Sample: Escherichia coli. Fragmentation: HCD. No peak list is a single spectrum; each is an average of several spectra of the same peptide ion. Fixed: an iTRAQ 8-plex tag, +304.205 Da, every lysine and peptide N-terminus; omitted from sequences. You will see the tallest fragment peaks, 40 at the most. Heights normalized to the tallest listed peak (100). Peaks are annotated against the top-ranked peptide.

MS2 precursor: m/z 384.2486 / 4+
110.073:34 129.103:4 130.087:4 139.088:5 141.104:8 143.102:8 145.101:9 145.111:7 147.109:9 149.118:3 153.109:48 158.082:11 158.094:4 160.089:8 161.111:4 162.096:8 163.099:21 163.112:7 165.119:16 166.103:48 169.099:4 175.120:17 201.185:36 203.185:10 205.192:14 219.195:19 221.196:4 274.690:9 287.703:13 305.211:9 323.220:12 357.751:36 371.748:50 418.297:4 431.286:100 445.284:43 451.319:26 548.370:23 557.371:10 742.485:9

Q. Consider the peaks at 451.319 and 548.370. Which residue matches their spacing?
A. The match is proline (P): gap 97.051, residue mass 97.053.

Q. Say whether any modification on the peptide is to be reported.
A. No modification to report.

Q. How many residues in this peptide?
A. A total of 8 residues.

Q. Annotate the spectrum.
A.
* 451.319 = y1 +K
* 548.370 = y2 +P
* 274.690 = y2 2+
* 323.220 = y3 2+ +P
* 418.297 = b1 +L
* 287.703 = b2 2+ +R
* 742.485 = b4 +PA
* 371.748 = b4 2+
* 445.284 = b5 2+ +F
* 557.371 = b2-NH3
* 305.211 = intact tag

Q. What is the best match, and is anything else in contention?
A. LRPAFPPK [confident]